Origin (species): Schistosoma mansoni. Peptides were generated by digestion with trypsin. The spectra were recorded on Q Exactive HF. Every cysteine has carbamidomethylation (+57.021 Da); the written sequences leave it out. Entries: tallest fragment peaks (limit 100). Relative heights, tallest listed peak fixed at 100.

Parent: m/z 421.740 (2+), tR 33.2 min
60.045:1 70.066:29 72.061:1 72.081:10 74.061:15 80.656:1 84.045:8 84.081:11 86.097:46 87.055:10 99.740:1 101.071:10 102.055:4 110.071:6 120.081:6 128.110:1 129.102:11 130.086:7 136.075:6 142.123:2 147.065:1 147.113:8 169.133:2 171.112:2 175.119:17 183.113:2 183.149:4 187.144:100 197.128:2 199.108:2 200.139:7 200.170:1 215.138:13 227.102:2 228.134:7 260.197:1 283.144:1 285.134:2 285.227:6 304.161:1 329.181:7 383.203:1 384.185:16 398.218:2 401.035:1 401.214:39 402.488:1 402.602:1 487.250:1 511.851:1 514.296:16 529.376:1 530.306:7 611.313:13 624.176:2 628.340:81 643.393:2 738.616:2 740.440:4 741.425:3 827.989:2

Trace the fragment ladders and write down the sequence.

The precursor ion at m/z 421.740 carries charge 2+, so its neutral mass is 841.465 Da.

Series: y; read from: C-terminus; start: water plus a proton (19.018):
y1 175.119: +156.101 = R
y2 304.161: +129.042 = E
y3 401.214: +97.053 = P
y4 514.296: +113.082 = L/I
y5 628.340: +114.044 = N
y6 741.425: +113.085 = L/I
MH+ exceeds the last y ion by 101.05, corresponding to T

b series, read from the N-terminus, starting from a proton (1.007):
b2 215.138: +214.131 = a gap, perhaps L/I + T
b3 329.181: +114.043 = N

Match = TLNIPER, mass (calc.) = 841.466 Da. The mass differences alone cannot distinguish L from I.

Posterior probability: 99%
Matched peaks:
70.066 → immonium P
74.061 → a1
84.045 → immonium E-18
86.097 → immonium L/I
87.055 → immonium N
102.055 → immonium E
175.119 → y1
187.144 → a2
197.128 → b2-18
199.108 → internal PE-28
200.139 → internal LN-28
215.138 → b2
227.102 → internal PE
228.134 → internal LN
304.161 → y2
329.181 → b3
383.203 → y3-18
384.185 → y3-17
401.214 → y3
514.296 → y4
611.313 → y5-17
628.340 → y5
741.425 → y6